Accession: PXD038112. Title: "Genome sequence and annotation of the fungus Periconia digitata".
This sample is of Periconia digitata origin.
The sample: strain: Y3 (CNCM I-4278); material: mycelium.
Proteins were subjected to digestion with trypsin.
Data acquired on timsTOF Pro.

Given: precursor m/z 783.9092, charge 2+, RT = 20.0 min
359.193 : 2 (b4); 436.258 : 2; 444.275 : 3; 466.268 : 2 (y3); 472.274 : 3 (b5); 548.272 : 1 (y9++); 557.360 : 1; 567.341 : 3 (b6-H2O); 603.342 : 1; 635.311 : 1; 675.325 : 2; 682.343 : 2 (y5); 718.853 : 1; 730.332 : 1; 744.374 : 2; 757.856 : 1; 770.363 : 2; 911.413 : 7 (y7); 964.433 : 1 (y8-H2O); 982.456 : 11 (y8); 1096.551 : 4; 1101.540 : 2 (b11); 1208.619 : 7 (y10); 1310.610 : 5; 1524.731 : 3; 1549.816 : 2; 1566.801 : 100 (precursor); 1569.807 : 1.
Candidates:
- STGLLIANDTDYKR (confidence 90%)
Chemical formula: C67H111N19O24
Theoretical neutral mass: 1565.8049 Da
Mass error: -0.7 ppm
Bonds covered: 6 of 13
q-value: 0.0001
Source protein: SAM-dependent MTase RsmB/NOP-type domain-containing protein (PDIGIT_LOCUS3881, A0A9W4U7G8)
Location: 230-243
Protein's organism: Periconia digitata
Neutral mass: 1565.804 Da